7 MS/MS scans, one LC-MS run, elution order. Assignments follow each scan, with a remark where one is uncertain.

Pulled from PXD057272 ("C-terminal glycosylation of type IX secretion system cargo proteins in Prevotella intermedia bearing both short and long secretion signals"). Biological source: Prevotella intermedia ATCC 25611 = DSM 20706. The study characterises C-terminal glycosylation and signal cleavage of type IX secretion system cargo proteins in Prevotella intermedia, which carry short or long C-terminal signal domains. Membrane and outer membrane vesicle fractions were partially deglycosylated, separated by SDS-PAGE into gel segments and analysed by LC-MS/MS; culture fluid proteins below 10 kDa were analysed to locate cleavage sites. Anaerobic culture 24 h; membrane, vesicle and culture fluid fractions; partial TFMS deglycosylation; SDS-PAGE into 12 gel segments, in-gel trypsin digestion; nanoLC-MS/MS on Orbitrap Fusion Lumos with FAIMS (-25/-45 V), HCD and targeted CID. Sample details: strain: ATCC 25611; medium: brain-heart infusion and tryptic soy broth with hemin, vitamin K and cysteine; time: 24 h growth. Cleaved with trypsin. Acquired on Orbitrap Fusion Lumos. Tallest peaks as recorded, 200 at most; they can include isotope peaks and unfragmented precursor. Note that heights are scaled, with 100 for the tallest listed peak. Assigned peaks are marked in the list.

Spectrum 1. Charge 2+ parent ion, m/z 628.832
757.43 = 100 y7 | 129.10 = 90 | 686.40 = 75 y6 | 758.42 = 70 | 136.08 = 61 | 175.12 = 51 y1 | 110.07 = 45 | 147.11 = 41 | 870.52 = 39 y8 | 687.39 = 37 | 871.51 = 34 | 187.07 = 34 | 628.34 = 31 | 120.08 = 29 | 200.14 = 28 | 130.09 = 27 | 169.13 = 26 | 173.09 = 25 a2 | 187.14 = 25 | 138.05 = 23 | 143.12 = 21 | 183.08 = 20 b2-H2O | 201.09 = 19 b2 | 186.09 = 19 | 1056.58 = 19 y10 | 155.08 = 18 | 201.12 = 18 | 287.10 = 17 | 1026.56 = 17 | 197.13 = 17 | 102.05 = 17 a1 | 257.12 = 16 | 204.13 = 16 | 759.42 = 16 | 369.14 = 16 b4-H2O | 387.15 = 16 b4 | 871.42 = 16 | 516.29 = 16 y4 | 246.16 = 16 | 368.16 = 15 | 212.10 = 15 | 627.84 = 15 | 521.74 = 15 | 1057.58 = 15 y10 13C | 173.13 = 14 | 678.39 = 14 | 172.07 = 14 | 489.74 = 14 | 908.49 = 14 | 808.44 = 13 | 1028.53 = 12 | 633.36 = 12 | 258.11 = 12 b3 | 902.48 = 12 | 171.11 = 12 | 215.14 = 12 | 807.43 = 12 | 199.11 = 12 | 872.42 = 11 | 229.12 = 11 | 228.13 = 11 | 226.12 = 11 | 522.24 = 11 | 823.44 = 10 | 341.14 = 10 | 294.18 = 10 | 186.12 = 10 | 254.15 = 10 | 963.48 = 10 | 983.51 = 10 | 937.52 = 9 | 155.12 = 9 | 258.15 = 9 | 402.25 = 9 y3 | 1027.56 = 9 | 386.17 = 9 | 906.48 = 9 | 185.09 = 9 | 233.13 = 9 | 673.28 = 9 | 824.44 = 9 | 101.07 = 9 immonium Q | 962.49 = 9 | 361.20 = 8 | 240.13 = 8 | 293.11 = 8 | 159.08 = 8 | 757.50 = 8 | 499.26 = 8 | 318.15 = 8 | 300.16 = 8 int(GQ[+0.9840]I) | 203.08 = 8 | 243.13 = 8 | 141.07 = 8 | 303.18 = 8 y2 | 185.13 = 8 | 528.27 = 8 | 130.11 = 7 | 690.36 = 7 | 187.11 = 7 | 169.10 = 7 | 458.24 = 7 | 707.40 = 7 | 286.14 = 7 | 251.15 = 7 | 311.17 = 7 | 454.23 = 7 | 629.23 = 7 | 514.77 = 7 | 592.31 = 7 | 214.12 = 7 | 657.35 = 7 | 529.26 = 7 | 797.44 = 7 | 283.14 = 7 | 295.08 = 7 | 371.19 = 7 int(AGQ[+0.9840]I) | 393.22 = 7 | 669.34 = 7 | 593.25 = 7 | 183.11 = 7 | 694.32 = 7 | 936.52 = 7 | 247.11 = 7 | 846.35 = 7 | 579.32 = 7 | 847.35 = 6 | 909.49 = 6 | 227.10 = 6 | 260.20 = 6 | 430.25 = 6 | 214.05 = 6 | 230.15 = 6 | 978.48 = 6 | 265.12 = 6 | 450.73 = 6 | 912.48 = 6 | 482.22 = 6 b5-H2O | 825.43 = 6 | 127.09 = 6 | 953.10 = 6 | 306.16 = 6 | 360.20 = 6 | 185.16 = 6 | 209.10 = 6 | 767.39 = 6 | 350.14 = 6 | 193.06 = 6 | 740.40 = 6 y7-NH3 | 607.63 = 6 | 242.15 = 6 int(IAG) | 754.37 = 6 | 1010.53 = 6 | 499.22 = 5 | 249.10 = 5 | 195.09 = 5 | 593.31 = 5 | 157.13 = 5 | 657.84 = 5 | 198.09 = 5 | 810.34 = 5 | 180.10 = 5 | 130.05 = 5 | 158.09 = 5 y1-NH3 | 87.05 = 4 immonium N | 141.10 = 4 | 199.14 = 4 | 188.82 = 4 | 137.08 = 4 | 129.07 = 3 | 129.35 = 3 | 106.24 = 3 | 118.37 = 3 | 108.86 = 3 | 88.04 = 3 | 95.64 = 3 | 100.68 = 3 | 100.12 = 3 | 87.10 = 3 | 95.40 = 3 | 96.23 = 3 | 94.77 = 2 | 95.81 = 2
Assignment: EAGQ[+0.9840]IAGLNVQR
Certainty: 98%
Calculated monoisotopic mass: 1255.6521 Da | Explained intensity: 22% | Source protein: Chaperone protein DnaK (dnaK, A0A2G8I9B2) | Position in protein: 153-164 | Residues the ladder does not order: E1-A2, G7-L8

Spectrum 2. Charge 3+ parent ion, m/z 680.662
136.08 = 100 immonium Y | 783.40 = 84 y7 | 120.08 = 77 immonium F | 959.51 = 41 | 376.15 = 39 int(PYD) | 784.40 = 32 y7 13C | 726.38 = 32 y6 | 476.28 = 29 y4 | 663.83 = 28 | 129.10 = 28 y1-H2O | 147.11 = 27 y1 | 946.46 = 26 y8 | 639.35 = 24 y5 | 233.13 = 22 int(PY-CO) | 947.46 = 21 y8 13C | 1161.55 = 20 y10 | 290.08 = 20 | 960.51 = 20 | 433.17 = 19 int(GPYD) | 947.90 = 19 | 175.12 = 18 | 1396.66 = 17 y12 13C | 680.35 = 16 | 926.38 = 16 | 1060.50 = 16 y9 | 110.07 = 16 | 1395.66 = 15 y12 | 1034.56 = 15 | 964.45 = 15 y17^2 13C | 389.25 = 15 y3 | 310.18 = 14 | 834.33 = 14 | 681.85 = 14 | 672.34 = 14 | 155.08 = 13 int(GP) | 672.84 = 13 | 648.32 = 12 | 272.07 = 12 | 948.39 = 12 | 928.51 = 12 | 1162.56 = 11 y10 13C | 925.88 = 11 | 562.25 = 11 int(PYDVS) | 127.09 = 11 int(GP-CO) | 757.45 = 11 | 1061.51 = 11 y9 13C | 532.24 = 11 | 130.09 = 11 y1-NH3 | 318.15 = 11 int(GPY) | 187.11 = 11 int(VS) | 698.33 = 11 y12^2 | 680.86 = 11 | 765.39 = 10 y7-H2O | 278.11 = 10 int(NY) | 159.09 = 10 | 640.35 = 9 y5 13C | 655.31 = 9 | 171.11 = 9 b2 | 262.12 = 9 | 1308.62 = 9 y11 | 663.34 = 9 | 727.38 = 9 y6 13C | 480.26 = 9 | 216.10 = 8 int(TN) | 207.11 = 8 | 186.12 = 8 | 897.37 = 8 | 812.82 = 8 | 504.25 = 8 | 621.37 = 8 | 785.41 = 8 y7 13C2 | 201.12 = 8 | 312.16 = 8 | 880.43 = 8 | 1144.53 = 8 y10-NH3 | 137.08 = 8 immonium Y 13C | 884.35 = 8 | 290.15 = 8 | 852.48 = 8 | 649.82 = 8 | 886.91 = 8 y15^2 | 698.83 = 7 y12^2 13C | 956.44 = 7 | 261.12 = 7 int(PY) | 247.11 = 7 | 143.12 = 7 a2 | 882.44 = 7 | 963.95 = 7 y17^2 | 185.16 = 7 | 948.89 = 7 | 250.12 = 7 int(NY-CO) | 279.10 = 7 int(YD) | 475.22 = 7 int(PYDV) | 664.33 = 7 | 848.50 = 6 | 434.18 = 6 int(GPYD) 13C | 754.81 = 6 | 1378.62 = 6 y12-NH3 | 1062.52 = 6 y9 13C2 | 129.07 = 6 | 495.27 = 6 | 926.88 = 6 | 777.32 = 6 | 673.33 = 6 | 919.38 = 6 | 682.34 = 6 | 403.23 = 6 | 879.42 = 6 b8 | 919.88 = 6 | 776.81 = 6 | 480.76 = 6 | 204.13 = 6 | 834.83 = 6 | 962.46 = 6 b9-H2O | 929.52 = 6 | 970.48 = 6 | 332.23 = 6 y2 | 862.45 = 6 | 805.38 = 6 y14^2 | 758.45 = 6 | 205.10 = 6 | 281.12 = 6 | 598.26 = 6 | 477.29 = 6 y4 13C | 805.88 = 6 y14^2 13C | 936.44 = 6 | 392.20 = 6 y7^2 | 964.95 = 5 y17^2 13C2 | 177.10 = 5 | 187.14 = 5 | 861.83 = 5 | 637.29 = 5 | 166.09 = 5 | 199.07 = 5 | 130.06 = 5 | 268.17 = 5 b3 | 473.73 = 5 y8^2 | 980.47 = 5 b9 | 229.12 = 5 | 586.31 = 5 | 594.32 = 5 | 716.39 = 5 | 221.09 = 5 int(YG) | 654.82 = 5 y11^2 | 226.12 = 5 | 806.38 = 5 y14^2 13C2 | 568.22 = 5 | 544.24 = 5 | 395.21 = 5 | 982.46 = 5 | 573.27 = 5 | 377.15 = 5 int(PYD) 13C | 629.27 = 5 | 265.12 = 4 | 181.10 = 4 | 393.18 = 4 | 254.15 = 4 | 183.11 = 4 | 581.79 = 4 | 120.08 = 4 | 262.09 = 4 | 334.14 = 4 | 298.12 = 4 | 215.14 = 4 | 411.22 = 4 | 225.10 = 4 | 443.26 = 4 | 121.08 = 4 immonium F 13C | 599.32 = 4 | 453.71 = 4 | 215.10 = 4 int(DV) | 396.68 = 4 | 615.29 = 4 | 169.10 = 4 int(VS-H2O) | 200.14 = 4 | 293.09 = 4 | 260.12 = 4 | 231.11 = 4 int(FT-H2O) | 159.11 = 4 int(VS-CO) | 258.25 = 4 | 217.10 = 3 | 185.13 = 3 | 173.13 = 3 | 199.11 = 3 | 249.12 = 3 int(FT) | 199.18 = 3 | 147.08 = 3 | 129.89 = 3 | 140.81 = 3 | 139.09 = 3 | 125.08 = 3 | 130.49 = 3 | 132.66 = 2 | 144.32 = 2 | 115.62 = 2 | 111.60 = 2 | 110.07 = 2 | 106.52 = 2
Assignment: IGPYDVSFTNYGSYSGK[+57.0215]K
Certainty: 75%

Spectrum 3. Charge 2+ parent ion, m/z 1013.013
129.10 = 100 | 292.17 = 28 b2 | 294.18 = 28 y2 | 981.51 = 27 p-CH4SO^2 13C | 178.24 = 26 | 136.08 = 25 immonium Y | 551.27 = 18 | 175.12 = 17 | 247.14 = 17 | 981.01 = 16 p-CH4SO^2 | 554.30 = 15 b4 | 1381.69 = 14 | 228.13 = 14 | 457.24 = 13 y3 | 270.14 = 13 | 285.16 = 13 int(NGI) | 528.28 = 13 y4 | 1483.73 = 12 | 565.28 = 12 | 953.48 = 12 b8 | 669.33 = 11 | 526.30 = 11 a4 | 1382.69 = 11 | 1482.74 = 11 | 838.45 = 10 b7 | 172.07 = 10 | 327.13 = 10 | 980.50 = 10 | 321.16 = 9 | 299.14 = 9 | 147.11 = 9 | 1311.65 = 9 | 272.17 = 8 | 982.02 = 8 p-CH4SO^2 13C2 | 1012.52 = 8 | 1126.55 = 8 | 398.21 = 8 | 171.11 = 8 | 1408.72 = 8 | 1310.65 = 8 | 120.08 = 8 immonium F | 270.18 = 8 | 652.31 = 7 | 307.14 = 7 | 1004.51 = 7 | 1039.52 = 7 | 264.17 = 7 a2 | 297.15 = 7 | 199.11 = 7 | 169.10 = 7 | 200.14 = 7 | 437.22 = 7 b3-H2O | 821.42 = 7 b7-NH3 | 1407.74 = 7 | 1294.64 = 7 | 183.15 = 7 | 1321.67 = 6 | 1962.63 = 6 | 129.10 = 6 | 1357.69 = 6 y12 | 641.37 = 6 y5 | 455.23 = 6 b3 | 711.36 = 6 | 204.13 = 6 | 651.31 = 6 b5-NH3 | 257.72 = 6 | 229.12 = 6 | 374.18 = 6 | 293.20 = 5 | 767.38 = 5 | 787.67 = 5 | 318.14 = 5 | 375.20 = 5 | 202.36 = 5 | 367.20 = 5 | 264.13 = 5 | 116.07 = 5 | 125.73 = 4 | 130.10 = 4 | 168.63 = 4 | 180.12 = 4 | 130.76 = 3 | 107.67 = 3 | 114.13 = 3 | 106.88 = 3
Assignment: KYYVNGIN[+0.9840]GM[+15.9949]LNIAYKF
Certainty: 80%
Competing matches: KYYVN[+0.9840]GINGM[+15.9949]LNIAYKF (confidence 10%)

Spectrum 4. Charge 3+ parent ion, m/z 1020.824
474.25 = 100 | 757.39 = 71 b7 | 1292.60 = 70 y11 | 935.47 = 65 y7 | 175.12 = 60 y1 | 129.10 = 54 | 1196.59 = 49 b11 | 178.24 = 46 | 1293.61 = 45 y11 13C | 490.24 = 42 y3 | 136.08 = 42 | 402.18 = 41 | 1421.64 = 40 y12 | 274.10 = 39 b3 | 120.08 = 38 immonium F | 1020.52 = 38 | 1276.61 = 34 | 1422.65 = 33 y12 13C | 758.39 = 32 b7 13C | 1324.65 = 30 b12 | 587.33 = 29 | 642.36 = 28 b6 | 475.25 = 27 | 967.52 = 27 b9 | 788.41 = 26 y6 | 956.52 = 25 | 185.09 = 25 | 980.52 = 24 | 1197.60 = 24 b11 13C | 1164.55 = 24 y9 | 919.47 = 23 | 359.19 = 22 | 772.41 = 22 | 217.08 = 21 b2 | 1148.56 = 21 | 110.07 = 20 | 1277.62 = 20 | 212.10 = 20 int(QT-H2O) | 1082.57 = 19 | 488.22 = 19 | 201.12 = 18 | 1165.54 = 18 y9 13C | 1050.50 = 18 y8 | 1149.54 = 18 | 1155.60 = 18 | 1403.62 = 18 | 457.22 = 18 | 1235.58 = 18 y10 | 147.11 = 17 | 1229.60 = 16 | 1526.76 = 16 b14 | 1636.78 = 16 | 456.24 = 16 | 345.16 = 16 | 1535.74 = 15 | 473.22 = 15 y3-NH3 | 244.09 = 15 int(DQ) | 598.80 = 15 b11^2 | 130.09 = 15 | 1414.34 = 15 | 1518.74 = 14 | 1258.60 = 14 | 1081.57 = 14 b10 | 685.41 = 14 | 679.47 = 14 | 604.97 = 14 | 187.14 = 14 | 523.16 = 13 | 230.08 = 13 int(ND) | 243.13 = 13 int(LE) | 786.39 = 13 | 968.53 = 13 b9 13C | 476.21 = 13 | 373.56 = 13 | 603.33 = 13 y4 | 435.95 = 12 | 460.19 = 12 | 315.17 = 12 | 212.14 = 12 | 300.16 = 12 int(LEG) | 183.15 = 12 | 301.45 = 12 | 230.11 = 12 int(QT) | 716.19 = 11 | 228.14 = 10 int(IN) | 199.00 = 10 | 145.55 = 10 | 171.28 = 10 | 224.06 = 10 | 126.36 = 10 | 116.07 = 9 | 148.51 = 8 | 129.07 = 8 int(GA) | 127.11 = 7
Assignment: TDGLVRDPINDQTTLEGANDFGQLPW[+31.9898]R
Certainty: 90%
Calculated monoisotopic mass: 3059.4585 Da | Explained intensity: 46% | Residues the ladder does not order: T1-D2, L4-R6, P8-I9, G22-Q23, P25-W26

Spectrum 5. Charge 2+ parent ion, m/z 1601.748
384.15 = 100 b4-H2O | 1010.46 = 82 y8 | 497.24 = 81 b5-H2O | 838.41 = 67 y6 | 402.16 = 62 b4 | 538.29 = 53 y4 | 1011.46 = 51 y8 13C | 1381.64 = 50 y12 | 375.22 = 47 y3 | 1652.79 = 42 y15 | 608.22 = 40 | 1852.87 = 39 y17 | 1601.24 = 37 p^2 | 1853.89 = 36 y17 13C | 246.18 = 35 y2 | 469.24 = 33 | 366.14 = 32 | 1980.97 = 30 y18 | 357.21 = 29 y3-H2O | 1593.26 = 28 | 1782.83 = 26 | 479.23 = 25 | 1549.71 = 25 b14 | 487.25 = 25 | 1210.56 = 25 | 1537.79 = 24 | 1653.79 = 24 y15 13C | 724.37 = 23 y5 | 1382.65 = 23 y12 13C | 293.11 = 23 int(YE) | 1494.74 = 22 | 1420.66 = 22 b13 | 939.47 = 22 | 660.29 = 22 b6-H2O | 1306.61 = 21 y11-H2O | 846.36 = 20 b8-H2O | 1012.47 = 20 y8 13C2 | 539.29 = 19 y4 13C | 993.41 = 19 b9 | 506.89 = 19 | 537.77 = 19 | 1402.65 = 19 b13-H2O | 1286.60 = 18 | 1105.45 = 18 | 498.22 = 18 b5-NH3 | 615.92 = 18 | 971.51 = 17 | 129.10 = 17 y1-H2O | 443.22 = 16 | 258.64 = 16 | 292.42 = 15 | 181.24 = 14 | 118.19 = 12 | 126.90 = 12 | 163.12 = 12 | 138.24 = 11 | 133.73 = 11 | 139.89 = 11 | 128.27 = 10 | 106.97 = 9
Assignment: EGNTIYDAEEVKAEGTLGNSIGDNWYEVK with an M+1 precursor
Certainty: 99%
Calculated monoisotopic mass: 3200.4786 Da | Explained intensity: 67% | Source protein: Uncharacterized protein (PI172_0346, A0AAD1F6D8) | Position in protein: 101-129 | Residues the ladder does not order: E1-T4, I5-E9, E10-V11, G15-L17, G18-I21, G22-D23, V28-K29

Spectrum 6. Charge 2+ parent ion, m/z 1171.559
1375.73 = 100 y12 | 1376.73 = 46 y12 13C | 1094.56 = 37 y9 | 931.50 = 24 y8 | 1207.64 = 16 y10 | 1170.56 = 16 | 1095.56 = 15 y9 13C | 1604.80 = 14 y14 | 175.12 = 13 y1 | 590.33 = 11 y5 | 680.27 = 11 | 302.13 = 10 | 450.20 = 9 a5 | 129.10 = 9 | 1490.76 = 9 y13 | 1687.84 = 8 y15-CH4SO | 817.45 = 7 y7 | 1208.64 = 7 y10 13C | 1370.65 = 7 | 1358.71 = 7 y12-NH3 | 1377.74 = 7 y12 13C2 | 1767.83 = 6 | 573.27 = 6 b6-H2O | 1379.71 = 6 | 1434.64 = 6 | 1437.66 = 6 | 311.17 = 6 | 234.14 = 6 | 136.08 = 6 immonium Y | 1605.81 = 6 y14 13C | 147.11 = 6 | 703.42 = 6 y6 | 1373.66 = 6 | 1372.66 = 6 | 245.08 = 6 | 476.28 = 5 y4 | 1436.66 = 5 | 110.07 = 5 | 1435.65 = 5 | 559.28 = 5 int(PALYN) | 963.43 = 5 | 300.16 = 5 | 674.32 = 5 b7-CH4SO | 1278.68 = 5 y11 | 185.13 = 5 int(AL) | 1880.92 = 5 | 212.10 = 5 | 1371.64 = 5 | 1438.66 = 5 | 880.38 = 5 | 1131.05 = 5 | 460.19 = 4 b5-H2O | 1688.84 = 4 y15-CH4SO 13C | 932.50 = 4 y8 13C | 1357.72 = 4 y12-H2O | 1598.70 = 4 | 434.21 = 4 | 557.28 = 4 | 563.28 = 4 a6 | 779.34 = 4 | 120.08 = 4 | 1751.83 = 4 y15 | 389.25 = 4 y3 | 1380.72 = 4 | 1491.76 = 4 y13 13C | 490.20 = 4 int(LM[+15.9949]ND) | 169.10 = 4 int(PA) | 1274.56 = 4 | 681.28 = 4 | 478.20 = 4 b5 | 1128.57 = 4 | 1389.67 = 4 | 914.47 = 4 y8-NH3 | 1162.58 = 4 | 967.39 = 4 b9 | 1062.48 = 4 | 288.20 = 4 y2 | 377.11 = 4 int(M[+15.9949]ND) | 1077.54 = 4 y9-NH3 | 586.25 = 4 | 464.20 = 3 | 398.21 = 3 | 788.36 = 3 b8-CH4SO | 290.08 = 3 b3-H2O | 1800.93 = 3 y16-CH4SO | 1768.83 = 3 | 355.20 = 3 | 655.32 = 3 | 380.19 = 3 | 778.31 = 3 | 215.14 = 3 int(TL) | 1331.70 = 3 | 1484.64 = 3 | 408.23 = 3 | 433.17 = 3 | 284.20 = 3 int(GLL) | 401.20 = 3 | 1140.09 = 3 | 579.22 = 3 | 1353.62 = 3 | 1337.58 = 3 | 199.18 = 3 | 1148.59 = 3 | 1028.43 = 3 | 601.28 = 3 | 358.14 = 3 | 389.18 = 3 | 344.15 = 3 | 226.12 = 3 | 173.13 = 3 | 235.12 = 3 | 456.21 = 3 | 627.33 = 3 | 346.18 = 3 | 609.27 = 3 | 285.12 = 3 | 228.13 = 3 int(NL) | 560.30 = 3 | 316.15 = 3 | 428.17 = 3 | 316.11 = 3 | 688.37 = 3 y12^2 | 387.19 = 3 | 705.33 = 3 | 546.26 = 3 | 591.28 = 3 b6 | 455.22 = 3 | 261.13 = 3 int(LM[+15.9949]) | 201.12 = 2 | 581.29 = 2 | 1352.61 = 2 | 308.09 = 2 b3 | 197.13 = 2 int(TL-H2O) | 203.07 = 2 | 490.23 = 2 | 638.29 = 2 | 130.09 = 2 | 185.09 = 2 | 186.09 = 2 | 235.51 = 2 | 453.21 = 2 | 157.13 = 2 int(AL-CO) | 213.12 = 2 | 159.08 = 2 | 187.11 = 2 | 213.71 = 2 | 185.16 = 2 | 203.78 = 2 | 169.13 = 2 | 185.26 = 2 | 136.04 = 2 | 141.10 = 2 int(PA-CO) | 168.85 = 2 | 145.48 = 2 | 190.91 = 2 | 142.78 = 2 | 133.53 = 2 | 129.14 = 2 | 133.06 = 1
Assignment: GSM[+31.9898]GLLM[+15.9949]NDPALYNNLNSTLR
Certainty: 85%
Calculated monoisotopic mass: 2341.1042 Da | Explained intensity: 56% | Residues the ladder does not order: G1-M3, G4-L5

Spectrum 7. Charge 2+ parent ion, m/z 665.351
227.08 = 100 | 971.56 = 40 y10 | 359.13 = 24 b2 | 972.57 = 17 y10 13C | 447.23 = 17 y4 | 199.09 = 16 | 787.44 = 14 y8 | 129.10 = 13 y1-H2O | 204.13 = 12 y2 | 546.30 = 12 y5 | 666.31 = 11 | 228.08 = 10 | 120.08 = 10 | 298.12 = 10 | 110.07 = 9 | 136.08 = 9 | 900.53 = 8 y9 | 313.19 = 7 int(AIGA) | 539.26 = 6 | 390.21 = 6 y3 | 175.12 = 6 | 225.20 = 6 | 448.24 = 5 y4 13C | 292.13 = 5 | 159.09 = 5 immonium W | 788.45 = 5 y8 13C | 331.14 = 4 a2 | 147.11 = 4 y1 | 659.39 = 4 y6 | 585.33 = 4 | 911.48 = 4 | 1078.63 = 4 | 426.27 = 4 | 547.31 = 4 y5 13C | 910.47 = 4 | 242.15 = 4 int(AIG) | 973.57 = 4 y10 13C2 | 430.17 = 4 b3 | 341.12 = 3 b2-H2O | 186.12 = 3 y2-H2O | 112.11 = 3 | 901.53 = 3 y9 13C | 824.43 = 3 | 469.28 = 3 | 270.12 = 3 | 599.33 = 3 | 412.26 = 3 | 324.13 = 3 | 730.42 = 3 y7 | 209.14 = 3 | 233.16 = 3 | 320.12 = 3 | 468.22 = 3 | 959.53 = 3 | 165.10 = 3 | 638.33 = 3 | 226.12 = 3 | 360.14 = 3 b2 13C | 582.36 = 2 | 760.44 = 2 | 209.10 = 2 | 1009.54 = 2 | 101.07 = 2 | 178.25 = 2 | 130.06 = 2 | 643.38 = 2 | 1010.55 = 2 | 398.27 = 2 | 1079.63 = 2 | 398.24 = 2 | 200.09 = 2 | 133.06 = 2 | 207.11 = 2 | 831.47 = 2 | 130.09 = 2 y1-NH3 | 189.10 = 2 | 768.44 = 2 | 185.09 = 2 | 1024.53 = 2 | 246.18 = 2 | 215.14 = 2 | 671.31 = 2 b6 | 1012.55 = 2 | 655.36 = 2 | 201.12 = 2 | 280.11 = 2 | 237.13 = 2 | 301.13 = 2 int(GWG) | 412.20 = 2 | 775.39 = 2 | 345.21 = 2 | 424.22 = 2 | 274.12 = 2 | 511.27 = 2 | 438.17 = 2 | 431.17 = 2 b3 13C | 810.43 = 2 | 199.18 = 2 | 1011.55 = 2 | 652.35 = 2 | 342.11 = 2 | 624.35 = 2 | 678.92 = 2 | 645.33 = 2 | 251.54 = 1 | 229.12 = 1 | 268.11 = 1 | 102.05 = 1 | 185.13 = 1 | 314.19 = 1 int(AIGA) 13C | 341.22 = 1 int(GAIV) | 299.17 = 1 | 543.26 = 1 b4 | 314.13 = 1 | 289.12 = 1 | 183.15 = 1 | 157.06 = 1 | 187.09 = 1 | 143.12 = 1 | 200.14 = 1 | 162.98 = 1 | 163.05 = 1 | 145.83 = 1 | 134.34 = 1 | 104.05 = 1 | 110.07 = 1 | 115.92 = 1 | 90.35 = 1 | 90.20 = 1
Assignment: D[+57.0215]WAIGAIVGWGK
Certainty: 35%
Competing matches: [+57.0215]-DWAIGAIVGWGK (confidence 35%)